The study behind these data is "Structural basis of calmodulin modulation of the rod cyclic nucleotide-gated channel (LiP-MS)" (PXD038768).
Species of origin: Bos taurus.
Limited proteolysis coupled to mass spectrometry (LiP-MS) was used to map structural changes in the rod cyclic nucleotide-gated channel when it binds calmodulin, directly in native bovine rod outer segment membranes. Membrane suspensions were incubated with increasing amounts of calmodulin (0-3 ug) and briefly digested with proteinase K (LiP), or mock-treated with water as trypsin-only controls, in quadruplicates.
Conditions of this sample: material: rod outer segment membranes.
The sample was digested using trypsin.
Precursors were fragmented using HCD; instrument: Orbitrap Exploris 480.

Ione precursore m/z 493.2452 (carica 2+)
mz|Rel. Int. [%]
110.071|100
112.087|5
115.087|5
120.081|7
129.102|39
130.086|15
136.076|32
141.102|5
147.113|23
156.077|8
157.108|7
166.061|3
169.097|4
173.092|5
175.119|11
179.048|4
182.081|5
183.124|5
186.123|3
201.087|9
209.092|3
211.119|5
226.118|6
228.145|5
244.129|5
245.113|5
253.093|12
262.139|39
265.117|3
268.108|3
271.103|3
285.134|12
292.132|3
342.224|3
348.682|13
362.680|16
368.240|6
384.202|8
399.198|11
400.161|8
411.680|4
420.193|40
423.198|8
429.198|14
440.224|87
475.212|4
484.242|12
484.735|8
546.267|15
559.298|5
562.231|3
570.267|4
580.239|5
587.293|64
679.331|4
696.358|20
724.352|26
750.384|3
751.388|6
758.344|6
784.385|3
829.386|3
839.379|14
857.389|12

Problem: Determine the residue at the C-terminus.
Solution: Lysine, K.

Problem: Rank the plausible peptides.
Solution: RAPDFHDK
ID confidence: 99%

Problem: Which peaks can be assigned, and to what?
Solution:
imm. H 110.071
b4 440.224
b5 587.293
b7 2+ 420.193
y2 262.139
y1-H2O 129.102
b6 724.352
y1 147.113
a6 696.358
b6 2+ 362.680
y4 546.267
y1-NH3 130.086
b7 839.379
internal HD 253.093
internal FH 285.134
p-H2O 2+ 484.242
y3 399.198
internal DFH 400.161
p-NH3 2+ 484.735
b4-NH3 423.198
imm. F 120.081
y6 758.344
imm. R-NH3 112.087
y2-NH3 245.113
internal AP-CO 141.102
b2-NH3 211.119
b2 228.145
a5 559.298
y2-H2O 244.129
b5-NH3 570.267
b7-NH3 2+ 411.680
internal AP 169.097
y7 829.386

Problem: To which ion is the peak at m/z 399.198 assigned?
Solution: m/z 399.198 corresponds to y3, i.e. the last 3 residues (HDK), charge 1+.

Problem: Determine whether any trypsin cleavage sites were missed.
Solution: 1, located after R1.